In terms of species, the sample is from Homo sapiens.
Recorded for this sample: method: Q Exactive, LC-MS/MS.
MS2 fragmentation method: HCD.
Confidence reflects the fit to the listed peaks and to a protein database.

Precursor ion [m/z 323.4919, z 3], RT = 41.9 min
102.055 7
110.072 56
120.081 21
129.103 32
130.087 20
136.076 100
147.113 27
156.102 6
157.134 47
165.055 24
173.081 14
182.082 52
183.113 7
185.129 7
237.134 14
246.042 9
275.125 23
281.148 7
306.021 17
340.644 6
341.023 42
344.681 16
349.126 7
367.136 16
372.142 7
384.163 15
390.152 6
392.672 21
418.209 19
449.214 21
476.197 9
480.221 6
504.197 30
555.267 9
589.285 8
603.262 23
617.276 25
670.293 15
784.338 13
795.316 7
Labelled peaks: 110.072 imm. H | 136.076 imm. Y | 157.134 a2+ | 182.082 y1+ | 185.129 b2+ | 237.134 int(HV) | 275.125 int(HH) | 281.148 y2+ | 367.136 int(NDH) | 384.163 y6-NH3++ | 390.152 int(DHH) | 392.672 y6++ | 418.209 y3+ | 449.214 y7++ | 480.221 int(LNDH) | 504.197 int(NDHH) | 555.267 y4+ | 670.293 y5+ | 784.338 y6+
Interpretation: ALNDHHVY (0.99)
Modified residues: none
Formula: C43H61N13O13
Monoisotopic mass: 967.4512 Da
Mass error: +2.8 ppm
Explained intensity: 59%
Bond coverage: 7 of 7
Organism: Homo sapiens
Residues the ladder does not order: none